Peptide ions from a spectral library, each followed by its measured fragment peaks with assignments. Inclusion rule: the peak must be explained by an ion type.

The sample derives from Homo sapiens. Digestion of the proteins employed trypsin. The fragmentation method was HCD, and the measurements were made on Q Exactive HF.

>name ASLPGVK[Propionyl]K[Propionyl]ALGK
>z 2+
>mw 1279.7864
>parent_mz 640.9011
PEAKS
129.103 [8] y1-18
130.086 [2] y1-17
131.082 [1] a2
141.066 [1] b2-18
147.113 [4] y1
155.082 [4] internal PG
159.077 [3] b2
186.124 [4] y2-18
204.135 [13] y2
254.150 [13] b3-18
317.218 [4] y3
369.253 [3] internal K[Propionyl]K[Propionyl]
388.256 [5] y4
438.273 [5] b8-18(2+)
440.287 [3] internal K[Propionyl]K[Propionyl]A
505.325 [100] y9(2+)
561.868 [4] y10(2+)
572.376 [6] y5
622.395 [6] internal PGVK[Propionyl]K[Propionyl]
693.431 [9] internal PGVK[Propionyl]K[Propionyl]A
756.501 [10] y6
855.571 [3] y7
912.589 [11] y8
1009.642 [39] y9
How sure: 90%

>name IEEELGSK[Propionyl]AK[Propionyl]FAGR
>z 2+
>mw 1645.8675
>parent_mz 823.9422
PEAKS
175.120 [7] y1
215.116 [2] y2-17
215.139 [27] a2
225.123 [2] b2-18
231.099 [4] internal EE-28
232.141 [16] y2
241.082 [10] internal EE-18
243.134 [38] b2
259.093 [21] internal EE
303.178 [17] y3
329.181 [1] internal GSK[Propionyl]
354.168 [5] b3-18
370.125 [6] internal EEE-18
372.177 [22] b3
388.136 [13] internal EEE
400.219 [2] internal GSK[Propionyl]A
429.199 [2] internal EELG
445.268 [3] y7(2+)
450.246 [28] y4
473.226 [5] a4
483.212 [6] b4-18
501.220 [18] b4
573.832 [3] y10(2+)
586.310 [4] a5
614.308 [2] b5
634.370 [19] y5
705.405 [31] y6
758.362 [2] b7
889.527 [19] y7
976.562 [23] y8
1015.570 [5] y9-18
1033.581 [100] y9
1129.642 [2] y10-17
1146.668 [33] y10
1275.708 [15] y11
1386.739 [3] y12-18
1404.755 [17] y12
How sure: 90%

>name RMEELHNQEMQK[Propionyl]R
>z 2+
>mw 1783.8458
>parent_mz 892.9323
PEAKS
157.109 [4] y1-18
175.120 [25] y1
288.149 [3] b2
342.213 [4] y2-17
359.240 [4] y2
417.192 [8] b3
518.239 [3] a4
529.209 [4] b4-17
546.237 [11] b4
584.269 [4] b9(2+)
618.341 [13] y4
659.319 [5] b5
747.383 [4] y5
779.354 [3] b6-17
796.375 [7] b6
805.879 [4] b12(2+)
814.884 [3] y12(2+)
815.384 [4] y12(2+)+i
875.435 [7] y6
884.416 [100] p-17(2+)
910.418 [5] b7
972.454 [3] y7-17
989.486 [5] y7
1038.479 [3] b8
1126.539 [8] y8
1150.490 [3] b9-17
1167.524 [10] b9
1239.631 [11] y9
1298.560 [4] b10
1368.687 [7] y10
1426.624 [6] b11
1497.693 [3] y11
1582.744 [4] a12
1610.767 [8] b12
1628.750 [11] y12
How sure: 90%